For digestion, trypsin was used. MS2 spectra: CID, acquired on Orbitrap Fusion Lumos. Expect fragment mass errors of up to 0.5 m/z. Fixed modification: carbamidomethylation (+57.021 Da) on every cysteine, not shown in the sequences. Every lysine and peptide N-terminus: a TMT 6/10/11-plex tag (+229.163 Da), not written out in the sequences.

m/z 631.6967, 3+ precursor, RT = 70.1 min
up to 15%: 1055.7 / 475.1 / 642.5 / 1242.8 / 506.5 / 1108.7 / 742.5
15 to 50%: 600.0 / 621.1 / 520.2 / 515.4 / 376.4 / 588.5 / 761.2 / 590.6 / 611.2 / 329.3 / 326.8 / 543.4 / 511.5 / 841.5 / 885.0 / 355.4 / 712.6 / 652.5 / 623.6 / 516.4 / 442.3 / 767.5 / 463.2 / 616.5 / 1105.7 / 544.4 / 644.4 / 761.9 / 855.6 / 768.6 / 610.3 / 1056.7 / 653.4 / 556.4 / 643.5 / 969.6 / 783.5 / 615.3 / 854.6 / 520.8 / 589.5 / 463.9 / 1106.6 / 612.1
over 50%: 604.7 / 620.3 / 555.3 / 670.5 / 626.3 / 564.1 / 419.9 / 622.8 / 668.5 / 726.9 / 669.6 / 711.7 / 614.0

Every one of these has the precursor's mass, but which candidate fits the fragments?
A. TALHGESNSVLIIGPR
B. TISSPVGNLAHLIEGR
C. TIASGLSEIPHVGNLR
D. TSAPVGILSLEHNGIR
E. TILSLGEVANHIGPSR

Option A.

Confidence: confident
What each peak is: b4++ at 326.8 | y3 at 329.3 | b5++ at 355.4 | b6++ at 419.9 | y4 at 442.3 | b8-H2O++ at 511.5 | b3 at 515.4 | b8++ at 520.2 | y5 at 555.3 | y5 iso1 at 556.4 | b9++ at 564.1 | b4 at 652.5 | y6 at 668.5 | b12++ at 726.9 | y7 at 767.5 | y8 at 854.6 | y10 at 1055.7